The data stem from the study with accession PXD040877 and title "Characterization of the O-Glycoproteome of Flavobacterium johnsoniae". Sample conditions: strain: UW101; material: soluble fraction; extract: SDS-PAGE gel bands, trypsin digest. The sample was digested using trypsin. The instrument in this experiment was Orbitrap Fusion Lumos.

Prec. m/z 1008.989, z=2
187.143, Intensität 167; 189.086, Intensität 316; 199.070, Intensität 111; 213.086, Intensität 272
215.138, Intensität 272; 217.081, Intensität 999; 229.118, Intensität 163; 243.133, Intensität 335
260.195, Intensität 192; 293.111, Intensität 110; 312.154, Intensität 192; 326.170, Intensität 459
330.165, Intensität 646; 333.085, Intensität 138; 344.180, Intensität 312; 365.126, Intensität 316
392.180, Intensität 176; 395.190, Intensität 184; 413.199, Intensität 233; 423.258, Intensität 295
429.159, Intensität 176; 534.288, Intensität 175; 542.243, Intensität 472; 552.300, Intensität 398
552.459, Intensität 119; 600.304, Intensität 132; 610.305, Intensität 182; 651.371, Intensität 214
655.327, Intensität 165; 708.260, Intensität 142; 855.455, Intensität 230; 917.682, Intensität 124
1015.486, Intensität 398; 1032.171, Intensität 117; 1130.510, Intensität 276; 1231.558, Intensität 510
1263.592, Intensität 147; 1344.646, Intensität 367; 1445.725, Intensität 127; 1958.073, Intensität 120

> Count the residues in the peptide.
17 residues.

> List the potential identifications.
1. SEIETILTDC[Carbamidomethyl]GFVEYLK - secure

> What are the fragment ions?
- int. TI-CO, 187.143
- a2, 189.086
- b2-H2O, 199.070
- int. TI, 215.138
- b2, 217.081
- int. VE, 229.118
- int. EI, 243.133
- y2, 260.195
- int. EY, 293.111
- b3-H2O, 312.154
- int. IET-H2O, 326.170
- b3, 330.165
- int. DC[Carbamidomethyl]G, 333.085
- int. IET, 344.180
- int. C[Carbamidomethyl]GF, 365.126
- int. VEY, 392.180
- y3, 423.258
- y4-H2O, 534.288
- b5-H2O, 542.243
- y4, 552.300
- y5, 651.371
- b6-H2O, 655.327
- y7, 855.455
- y8, 1015.486
- y9, 1130.510
- y10, 1231.558
- y11, 1344.646

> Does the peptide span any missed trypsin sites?
It has none.

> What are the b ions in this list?
b2 and b3.